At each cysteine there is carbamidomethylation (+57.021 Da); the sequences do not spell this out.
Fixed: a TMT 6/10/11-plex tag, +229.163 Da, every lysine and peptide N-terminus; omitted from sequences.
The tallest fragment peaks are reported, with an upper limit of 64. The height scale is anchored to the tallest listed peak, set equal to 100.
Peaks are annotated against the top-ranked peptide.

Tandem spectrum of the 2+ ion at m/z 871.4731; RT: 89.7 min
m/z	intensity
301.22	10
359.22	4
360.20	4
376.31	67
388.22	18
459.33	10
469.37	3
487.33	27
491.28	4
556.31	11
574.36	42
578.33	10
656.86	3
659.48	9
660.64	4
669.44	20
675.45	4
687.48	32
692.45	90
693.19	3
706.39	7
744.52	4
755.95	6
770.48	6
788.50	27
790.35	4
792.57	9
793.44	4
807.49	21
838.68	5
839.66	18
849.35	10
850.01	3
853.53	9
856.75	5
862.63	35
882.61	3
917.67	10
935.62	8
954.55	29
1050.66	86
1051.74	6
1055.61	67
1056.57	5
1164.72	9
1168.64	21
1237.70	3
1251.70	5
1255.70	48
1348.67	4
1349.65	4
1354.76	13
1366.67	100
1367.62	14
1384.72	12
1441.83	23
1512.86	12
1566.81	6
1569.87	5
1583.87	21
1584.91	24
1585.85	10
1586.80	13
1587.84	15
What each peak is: 376.31 = y1 +K, 491.28 = y2 +D, 578.33 = y3 +S, 692.45 = y4 +N, 807.49 = y5 +D, 954.55 = y6 +F, 1055.61 = y7 +T, 1168.64 = y8 +I, 1255.70 = y9 +S, 1354.76 = y10 +V, 1441.83 = y11 +S, 301.22 = b1 +A, 388.22 = b2 +S, 487.33 = b3 +V, 574.36 = b4 +S, 687.48 = b5 +I, 788.50 = b6 +T, 935.62 = b7 +F, 1050.66 = b8 +D, 1164.72 = b9 +N, 1251.70 = b10 +S, 1366.67 = b11 +D, 359.22 = y1-NH3, 675.45 = y4-NH3, 790.35 = y5-NH3, 1237.70 = y9-H2O, 469.37 = b3-H2O, 556.31 = b4-H2O, 669.44 = b5-H2O, 770.48 = b6-H2O, 917.67 = b7-H2O, 1348.67 = b11-H2O, 360.20 = a2, 459.33 = a3, 659.48 = a5, 862.63 = p-H2O 2+, 1051.74 = b8 13C, 1056.57 = y7 13C, 1367.62 = b11 13C
Candidate: ASVSITFDNSDK
Reliability: 99%
Chemical formula: C70[13C]8H126N16[15N]2O26
Intensity explained: 81%
Backbone bonds with an ion: 11 of 11
Protein match: Structural maintenance of chromosomes protein 2 (SMC2, O95347)
Precursor neutral mass: 1740.932 Da
Residues whose order the peaks leave open: none

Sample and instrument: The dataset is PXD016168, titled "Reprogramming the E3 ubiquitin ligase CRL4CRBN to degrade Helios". Origin (species): Homo sapiens. The sample: run type: fraction series; strain: Jurkat; material: cells; health: T-cell acute lymphoblastic leukemia cell line; time: 4 hours; tmt channels: vehicle (DMSO) x3, ALV1 1 µM, ALV2 1 µM; fraction: 22. Proteins were digested with trypsin. Fragment spectra were generated by CID and measured on Orbitrap Fusion Lumos. The fragment scans are low resolution (about ±0.5 m/z).